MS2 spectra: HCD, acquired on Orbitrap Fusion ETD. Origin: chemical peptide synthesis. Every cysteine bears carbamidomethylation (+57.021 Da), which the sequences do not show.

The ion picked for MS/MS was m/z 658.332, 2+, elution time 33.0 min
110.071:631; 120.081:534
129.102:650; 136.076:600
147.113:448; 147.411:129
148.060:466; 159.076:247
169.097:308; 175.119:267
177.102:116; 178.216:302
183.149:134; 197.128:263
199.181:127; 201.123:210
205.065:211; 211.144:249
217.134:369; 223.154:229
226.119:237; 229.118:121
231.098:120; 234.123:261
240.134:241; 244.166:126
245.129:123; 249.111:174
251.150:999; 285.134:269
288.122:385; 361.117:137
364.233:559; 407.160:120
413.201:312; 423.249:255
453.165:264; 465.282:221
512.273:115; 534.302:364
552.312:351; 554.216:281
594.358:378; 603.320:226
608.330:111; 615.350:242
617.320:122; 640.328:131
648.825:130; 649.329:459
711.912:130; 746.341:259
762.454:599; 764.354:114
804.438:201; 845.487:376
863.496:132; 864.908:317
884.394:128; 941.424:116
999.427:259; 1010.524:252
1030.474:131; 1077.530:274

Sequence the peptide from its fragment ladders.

Precursor neutral mass is 1314.649 Da (m/z 658.332, charge state 2+).

y fragments, read from the C-terminus, starting with one water and one proton (19.018):
y1 148.060: +129.042 = E
y2 249.111: +101.051 = T
y4 453.165: +204.054 = a gap that fits G + M(+15.99) (order open)
y5 554.216: +101.051 = T
y7 764.354: +210.138 = a gap that fits L/I + P (order open)
What remains between the final y ion and the whole peptide (MH+)? 551.30 = a stretch that the mass alone does not identify

b series (read from the N-terminus; start 1.007, a proton):
b2 251.150: +250.143 = a gap that fits H + L/I (order open)
b3 364.233: +113.083 = L/I
b4 465.282: +101.049 = T
b5 552.312: +87.030 = S
b7 762.454: +210.142 = a gap that fits L/I + P (order open)
b8 863.496: +101.042 = T
b9 1010.524: +147.028 = M(+15.99)
From the final b ion to the whole peptide (MH+ minus water): 287.12 = a gap that fits M + R, or T + W (order open)

Given the precursor mass, the b ion at 1010.524 and the y ion at 249.111 break bonds that are 57.03 apart: G

The steps fix (250.143 Da)LTS(210.142 Da)TM[Oxidation]GTE, where a mass stands for residues that they leave open. Read L as L or I.

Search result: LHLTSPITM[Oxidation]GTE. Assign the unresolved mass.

- LH: calculated 250.143, observed 250.143
- PI: calculated 210.137, observed 210.142
Calculated mass 1314.649 Da; observed 1314.649 Da.

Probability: 99%
Peak identities: Imm-H 110.071; y1 148.060; internal GT 159.076; internal PI-28 183.149; internal M[Oxidation]G 205.065; internal PI 211.144; a2 223.154; y2-18 231.098; y2 249.111; b2 251.150; y3-18 288.122; b3 364.233; internal TM[Oxidation]GT 407.160; b8-18^2 423.249; y4 453.165; b4 465.282; b5 552.312; y5 554.216; parent-18^2 649.329; y7-18 746.341; b7 762.454; y7 764.354; b8-18 845.487; b8 863.496; b9 1010.524